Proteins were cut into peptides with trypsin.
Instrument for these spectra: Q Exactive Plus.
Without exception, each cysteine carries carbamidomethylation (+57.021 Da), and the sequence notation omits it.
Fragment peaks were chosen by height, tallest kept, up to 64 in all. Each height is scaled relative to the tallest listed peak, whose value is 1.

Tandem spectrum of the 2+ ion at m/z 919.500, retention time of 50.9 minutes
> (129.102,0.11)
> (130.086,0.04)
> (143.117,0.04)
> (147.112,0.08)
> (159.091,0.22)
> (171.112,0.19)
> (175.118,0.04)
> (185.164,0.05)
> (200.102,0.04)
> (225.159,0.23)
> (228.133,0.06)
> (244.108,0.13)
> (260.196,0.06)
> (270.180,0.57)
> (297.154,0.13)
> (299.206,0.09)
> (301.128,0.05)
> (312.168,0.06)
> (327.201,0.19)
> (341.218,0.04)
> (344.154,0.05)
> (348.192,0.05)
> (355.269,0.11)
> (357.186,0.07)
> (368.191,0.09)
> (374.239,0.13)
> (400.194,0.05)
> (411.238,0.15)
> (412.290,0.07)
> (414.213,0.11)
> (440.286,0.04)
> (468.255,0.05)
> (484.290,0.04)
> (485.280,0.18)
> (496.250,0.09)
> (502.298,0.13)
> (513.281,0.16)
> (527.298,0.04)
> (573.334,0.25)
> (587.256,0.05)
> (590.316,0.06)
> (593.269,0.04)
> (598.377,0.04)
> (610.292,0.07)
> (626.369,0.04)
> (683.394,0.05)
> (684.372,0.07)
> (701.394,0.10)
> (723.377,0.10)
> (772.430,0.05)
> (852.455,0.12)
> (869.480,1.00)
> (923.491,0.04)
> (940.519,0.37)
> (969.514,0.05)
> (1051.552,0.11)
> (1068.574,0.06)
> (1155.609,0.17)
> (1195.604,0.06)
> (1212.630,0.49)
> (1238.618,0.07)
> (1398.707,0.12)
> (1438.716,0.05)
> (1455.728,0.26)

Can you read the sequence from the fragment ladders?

Neutral precursor mass: 1836.985 Da, from m/z 919.500 at charge 2+.

The y series goes from the C-terminus, and its starting value is water plus a proton (19.018):
y1 147.112: +128.094 = K
y2 260.196: +113.084 = L/I
y3 374.239: +114.043 = N
y4 502.298: +128.059 = Q
y5 573.334: +71.036 = A
y6 701.394: +128.060 = Q
y7 772.430: +71.036 = A
y8 869.480: +97.050 = P
y9 940.519: +71.039 = A
y10 1068.574: +128.055 = Q
y11 1155.609: +87.035 = S
y12 1212.630: +57.021 = G
y13 1398.707: +186.077 = W
y14 1455.728: +57.021 = G
Difference between MH+ and the last y ion: 382.26 = residues not identified by this step

Series: b; read from: N-terminus; start: a proton (1.007):
b2 171.112: +170.105 = a gap that could be A + V, or G + L/I
b3 270.180: +99.068 = V
b5 440.286: +170.106 = a gap that could be A + V, or G + L/I
b6 626.369: +186.083 = W
b ion 969.514: +343.145 = residues not identified by this step

Across the two ladders, b 270.180 to the complement of y 1455.728: 113.09 = L/I

These singly charged ions give only part of the sequence: {170.105}VLGWGSQAPAQAQNLK. Leu and Ile weigh the same, so both are written L.

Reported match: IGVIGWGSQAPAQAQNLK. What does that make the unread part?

170.105: IG, 170.106 by calculation
Calculated mass 1836.985 Da; observed 1836.985 Da.

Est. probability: 0.99
Peak labels: 129.102: y1-H2O; 130.086: y1-NH3; 143.117: a2; 147.112: y1; 159.091: immonium W; 171.112: b2; 200.102: internal QA; 228.133: internal NL; 244.108: internal GW; 260.196: y2; 270.180: b3; 297.154: internal QAP; 301.128: internal GWG; 327.201: internal GVIG; 344.154: internal GSQA; 368.191: internal QAPA; 374.239: y3; 412.290: a5; 414.213: internal IGWG; 440.286: b5; 484.290: y4-H2O; 496.250: internal PAQAQ; 502.298: y4; 573.334: y5; 610.292: internal PAQAQN; 626.369: b6; 684.372: y6-NH3; 701.394: y6; 772.430: y7; 852.455: y8-NH3; 869.480: y8; 923.491: y9-NH3; 940.519: y9; 969.514: b10; 1051.552: y10-NH3; 1068.574: y10; 1155.609: y11; 1195.604: y12-NH3; 1212.630: y12; 1398.707: y13; 1438.716: y14-NH3; 1455.728: y14